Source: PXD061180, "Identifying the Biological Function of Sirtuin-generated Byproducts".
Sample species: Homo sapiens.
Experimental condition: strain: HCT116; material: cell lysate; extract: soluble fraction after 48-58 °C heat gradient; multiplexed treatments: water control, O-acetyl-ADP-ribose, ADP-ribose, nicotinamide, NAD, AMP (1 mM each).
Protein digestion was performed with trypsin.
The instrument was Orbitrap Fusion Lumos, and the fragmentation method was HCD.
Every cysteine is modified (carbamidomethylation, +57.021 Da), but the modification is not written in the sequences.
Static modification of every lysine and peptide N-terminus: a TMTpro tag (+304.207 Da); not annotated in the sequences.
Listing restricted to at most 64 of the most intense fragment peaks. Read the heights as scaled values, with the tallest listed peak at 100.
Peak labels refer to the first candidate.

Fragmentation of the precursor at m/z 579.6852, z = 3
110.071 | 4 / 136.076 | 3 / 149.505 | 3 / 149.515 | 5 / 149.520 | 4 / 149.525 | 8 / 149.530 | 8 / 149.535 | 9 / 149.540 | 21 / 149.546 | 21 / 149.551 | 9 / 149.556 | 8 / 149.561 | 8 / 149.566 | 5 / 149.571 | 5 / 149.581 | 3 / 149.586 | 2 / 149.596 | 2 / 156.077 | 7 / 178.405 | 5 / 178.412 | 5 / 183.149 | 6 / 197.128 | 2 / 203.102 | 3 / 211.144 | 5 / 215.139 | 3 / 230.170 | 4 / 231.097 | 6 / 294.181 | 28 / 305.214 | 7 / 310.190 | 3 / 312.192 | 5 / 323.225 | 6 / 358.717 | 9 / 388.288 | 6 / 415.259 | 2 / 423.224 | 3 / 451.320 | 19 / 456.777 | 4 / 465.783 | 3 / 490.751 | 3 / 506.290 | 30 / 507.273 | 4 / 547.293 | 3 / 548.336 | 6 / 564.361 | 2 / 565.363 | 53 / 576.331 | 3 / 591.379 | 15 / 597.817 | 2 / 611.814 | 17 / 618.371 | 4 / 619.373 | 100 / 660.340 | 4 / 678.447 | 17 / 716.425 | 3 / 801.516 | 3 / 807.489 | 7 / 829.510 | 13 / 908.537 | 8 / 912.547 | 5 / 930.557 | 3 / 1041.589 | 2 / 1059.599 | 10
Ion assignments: y1 (451.32) | y2 (565.36) | y3 (678.45) | y4 (807.49) | y5 (908.54) | b2 (506.29) | b3 (619.37) | b4 (716.43) | b5 (829.51) | b6 (930.56) | b7 (1059.60) | y2-NH3 (548.34) | b6-H2O (912.55) | b7-H2O (1041.59) | a3 (591.38) | a5 (801.52) | internal LP-CO (183.15) | internal LT-H2O (197.13) | internal TE-CO (203.10) | internal LP (211.14) | internal LT (215.14) | internal TE (231.10) | internal PLT-H2O (294.18) | internal PLT (312.19) | cleaved tag (305.21)
What it could be:
* SNLPLTEINK | 99%
Molecular formula: C65[13C]14H135N15[15N]4O23 | Precursor error: +0.5 ppm | From protein: DNA-directed RNA polymerase III subunit RPC6 (POLR3F, Q9H1D9) | Protein positions: 116-125 | Organism: Homo sapiens